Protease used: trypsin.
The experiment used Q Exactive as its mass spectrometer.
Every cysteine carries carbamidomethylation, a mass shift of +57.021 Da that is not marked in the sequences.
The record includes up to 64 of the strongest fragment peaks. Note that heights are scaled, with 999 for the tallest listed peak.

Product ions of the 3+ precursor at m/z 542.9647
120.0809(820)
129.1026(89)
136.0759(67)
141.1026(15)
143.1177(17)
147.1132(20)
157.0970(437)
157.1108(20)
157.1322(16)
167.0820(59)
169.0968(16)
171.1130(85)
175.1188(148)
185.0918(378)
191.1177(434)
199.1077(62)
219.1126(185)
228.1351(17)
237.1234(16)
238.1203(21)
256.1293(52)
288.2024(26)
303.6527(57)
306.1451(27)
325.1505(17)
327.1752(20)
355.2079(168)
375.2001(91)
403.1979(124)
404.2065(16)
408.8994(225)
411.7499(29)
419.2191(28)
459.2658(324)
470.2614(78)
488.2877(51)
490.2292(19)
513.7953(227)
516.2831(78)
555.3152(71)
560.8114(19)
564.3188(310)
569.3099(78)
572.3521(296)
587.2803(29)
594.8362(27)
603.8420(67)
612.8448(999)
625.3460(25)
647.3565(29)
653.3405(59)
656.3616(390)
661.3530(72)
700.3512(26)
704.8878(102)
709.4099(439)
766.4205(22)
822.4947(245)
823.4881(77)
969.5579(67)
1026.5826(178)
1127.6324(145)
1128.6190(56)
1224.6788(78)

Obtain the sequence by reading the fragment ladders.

With a charge of 3+, the precursor at m/z 542.9647 amounts to 1625.872 Da as a neutral molecule.

y series, reading in from the C-terminus, initial value water plus a proton (19.018):
y1 175.1188: +156.1010 = R
y2 288.2024: +113.0836 = L/I
y4 459.2658: +171.0634 = a gap that could be G + N
y5 572.3521: +113.0863 = L/I
y6 709.4099: +137.0578 = H
y7 822.4947: +113.0848 = L/I
y8 969.5579: +147.0632 = F
y9 1026.5826: +57.0247 = G
y10 1127.6324: +101.0498 = T
y11 1224.6788: +97.0464 = P
Last y ion to MH+: 402.20 = a gap, left open

From the N-terminus, the b series, with one proton (1.007) as its origin:
b2 219.1126: +218.1053 = a gap that could be A + F
b4 403.1979: +184.0853 = a gap that could be P + S

That gives <218.1053><184.0853>PTGFLHL<171.0634>LR; these steps do not settle the rest. Read L as L or I.

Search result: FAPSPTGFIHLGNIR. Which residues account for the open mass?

218.1053 Da is FA, whose residues add up to 218.106.
184.0853 Da is PS, whose residues add up to 184.085.
171.0634 Da is GN, whose residues add up to 171.064.
Its calculated mass is 1625.868 Da, and the precursor gives 1625.872.

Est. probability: 0.99
Fragment assignments: y1 175.1188, y2 288.2024, y4 459.2658, y5 572.3521, y6 709.4099, y6 2+ 355.2079, y7 822.4947, y7 2+ 411.7499, y8 969.5579, y9 1026.5826, y9 2+ 513.7953, y10 1127.6324, y10 2+ 564.3188, y11 1224.6788, y11 2+ 612.8448, y12 2+ 656.3616, y13 2+ 704.8878, y13 3+ 470.2614, b2 219.1126, b4 403.1979, y11-H2O 2+ 603.8420, y12-H2O 2+ 647.3565, a2 191.1177, a4 375.2001, int(AP-CO) 141.1026, int(LG-CO) 143.1177, int(PS-CO) 157.0970, int(PS-H2O) 167.0820, int(AP) 169.0968, int(LG) 171.1130, int(PS) 185.0918, int(PT) 199.1077, int(NI) 228.1351, int(APS-H2O) 238.1203, int(APS) 256.1293, int(TGF) 306.1451, int(PTGFI) 516.2831, int(PSPTGF) 587.2803, int(PTGFIH) 653.3405, immonium F 120.0809